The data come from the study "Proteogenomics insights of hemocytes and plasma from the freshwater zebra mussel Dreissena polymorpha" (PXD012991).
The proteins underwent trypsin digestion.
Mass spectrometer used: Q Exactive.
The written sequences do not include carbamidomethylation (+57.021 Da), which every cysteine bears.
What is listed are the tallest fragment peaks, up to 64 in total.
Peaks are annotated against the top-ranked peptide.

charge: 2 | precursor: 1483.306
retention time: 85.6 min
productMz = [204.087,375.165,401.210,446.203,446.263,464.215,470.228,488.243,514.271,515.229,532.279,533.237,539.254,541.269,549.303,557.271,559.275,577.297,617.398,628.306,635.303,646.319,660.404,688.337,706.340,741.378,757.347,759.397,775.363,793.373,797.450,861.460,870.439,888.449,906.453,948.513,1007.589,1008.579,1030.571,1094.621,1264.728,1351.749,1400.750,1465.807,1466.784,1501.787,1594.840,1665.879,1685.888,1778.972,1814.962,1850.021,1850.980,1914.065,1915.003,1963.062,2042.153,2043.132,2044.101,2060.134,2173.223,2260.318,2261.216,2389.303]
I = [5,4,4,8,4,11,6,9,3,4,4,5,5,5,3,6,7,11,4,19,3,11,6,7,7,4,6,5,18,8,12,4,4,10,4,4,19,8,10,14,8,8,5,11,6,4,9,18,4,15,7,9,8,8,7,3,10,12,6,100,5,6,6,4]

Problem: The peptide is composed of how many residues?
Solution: 29 residues long.

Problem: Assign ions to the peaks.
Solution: y4 at 446.263 | y6 at 660.404 | y7 at 797.450 | y9 at 1007.589 | y10 at 1094.621 | y12 at 1264.728 | y13 at 1351.749 | y14 at 1465.807 | y15 at 1594.840 | y16 at 1665.879 | y17 at 1778.972 | y18 at 1850.021 | y19 at 1963.062 | y20 at 2060.134 | y20++ at 1030.571 | y21 at 2173.223 | y23 at 2389.303 | b5 at 464.215 | b6 at 577.297 | b7 at 706.340 | b8 at 793.373 | b9 at 906.453 | y20-H2O at 2042.153 | y20-NH3 at 2043.132 | b4-H2O at 375.165 | b5-H2O at 446.203 | b7-H2O at 688.337 | b8-H2O at 775.363 | b9-H2O at 888.449 | a6 at 549.303

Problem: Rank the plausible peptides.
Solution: AFSSALESIPLALAENSGLSPIHTLAEVK
Match probability: 99%

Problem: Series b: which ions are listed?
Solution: b5, b6, b7, b8 and b9.

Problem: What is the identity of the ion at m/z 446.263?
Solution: m/z 446.263 is assigned as y4, that is, the last 4 residues (AEVK), charge 1+.

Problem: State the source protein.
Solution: T-complex protein 1 subunit epsilon (DPMN_078867, A0A9D3YRZ6), residues 450 to 478.

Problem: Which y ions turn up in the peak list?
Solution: y4, y6, y7, y9, y10, y12, y13, y14, y15, y16, y17, y18, y19, y20, y21 and y23.